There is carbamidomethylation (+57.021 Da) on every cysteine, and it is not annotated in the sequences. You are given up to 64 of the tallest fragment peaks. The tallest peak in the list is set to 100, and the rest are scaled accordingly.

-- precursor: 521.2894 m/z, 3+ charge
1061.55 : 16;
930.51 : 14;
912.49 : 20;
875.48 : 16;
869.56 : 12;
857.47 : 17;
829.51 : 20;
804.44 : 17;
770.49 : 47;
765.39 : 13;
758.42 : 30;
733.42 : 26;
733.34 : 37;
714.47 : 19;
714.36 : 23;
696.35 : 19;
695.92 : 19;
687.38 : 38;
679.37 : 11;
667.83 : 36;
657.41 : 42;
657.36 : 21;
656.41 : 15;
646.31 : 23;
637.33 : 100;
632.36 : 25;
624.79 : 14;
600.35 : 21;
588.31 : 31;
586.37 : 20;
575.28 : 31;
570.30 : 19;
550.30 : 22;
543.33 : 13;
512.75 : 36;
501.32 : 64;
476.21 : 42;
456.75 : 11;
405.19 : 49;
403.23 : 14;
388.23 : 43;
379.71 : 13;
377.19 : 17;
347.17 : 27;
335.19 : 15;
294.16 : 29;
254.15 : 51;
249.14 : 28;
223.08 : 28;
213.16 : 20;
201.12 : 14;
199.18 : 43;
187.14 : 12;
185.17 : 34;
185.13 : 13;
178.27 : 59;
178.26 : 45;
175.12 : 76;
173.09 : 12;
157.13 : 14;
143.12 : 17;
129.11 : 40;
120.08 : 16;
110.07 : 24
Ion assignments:
175.12,y1 +R
388.23,y4 +AAA
501.32,y5 +I
632.36,y6 +M
804.44,y8 +AT
875.48,y9 +A
588.31,b6
687.38,b7 +V
758.42,b8 +A
379.71,b8^2+
930.51,b10 +AT
1061.55,b11 +M
857.47,y9-H2O
570.30,b6-H2O
335.19,b7-H2O^2+
912.49,b10-H2O
456.75,b10-H2O^2+
First choice: RTGATTVAATMIAAAR
Confidence: secure
Modifications: none
Theoretical neutral mass: 1560.8406 Da
From protein: Pseudouridine-5'-phosphate glycosidase (psuG, Q2K7T1)
Protein positions: 106-121
Observed mass: 1560.846 Da
Stretches of unproven order: R1-T6, A9-T10

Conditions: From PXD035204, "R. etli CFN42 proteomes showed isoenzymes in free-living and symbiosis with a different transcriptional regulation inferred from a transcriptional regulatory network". This sample is of Rhizobium etli CFN 42 origin. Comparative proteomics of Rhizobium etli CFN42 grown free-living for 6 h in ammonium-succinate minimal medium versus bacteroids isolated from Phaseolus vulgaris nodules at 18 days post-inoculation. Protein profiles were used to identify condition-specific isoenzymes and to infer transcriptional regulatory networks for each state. Sample conditions: strain: CFN42; material: bacteroids from root nodules; setting: symbiosis with Phaseolus vulgaris; time: 18 days post-inoculation. For digestion, trypsin was used. Precursors were fragmented using HCD; instrument: LTQ.